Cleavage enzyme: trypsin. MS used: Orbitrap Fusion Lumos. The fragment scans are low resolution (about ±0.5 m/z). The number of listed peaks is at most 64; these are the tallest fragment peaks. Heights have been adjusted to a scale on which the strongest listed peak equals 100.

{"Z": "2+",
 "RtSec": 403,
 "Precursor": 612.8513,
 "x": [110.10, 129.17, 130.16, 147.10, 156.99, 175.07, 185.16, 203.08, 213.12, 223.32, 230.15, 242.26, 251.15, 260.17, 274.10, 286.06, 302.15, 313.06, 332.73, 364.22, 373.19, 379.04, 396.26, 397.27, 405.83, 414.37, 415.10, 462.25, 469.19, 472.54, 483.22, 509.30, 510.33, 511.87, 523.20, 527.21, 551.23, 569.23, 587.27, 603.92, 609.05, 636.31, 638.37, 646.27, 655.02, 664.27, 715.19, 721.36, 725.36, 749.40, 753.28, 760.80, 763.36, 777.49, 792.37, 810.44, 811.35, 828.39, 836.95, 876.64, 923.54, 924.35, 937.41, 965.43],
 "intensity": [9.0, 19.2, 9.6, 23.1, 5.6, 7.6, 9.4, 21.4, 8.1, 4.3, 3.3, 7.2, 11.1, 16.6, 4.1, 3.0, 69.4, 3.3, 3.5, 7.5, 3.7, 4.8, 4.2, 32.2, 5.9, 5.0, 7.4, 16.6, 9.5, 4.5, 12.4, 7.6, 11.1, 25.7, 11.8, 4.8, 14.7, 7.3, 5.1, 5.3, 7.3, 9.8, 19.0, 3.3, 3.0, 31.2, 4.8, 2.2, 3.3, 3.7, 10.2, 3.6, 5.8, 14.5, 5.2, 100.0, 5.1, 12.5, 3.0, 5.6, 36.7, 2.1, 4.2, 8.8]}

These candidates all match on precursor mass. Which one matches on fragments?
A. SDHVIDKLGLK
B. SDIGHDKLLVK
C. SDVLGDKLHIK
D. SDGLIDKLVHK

C
In terms of matched b and y ions, the counts are 7 for A, 10 for B, 22 for C and 9 for D.

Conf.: 0.99
Labelled peaks:
* 110.10 = imm. H
* 129.17 = y1-H2O
* 147.10 = y1
* 175.07 = a2
* 185.16 = b2-H2O
* 203.08 = b2
* 242.26 = y2-H2O
* 260.17 = y2
* 274.10 = a3
* 302.15 = b3
* 397.27 = y3
* 415.10 = b4
* 462.25 = y8++
* 483.22 = b9++
* 510.33 = y4
* 511.87 = y9++
* 569.23 = b6-H2O
* 587.27 = b6
* 603.92 = parent-H2O++
* 638.37 = y5
* 792.37 = y7-H2O
* 810.44 = y7
* 828.39 = b8
* 923.54 = y8
* 924.35 = y8 M+1
* 965.43 = b9